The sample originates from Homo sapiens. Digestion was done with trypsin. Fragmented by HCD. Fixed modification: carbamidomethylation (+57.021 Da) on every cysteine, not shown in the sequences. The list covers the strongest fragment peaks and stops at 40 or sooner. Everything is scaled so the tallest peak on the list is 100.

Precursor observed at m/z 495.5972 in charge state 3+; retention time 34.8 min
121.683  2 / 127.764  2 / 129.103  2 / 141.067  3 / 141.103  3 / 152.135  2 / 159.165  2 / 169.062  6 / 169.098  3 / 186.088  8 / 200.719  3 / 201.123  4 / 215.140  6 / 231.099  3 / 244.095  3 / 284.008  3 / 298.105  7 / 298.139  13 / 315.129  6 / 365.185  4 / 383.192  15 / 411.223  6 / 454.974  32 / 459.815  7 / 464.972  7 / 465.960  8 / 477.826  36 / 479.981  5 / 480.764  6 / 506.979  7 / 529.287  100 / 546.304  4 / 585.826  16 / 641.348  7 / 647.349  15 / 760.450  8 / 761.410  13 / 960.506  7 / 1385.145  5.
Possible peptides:
  ANELPAELTKNER	high
PTMs: none
Formula: C62H105N19O23
Theoretical neutral mass: 1483.7631 Da
Share of listed intensity explained: 56%
From protein: Ankyrin repeat domain-containing protein 29 (ANKRD29, Q8N6D5)
Protein's organism: Homo sapiens
Measured neutral mass: 1483.770 Da
Stretches of unproven order: A1-N2, A6-L8, K10-R13
Fragment matches: y9++ (529.287); y10++ (585.826); y5+ (647.349); int(PAE) (298.139); b2+ (186.088); y8+ (960.506); b3-NH3+ (298.105); y11-H2O++ (641.348); int(LT) (215.140); b3+ (315.129); y8++ (480.764); int(ELPA) (411.223); b2-NH3+ (169.062); y4+ (546.304); int(PA) (169.098); int(NE) (244.095); int(PA-CO) (141.103)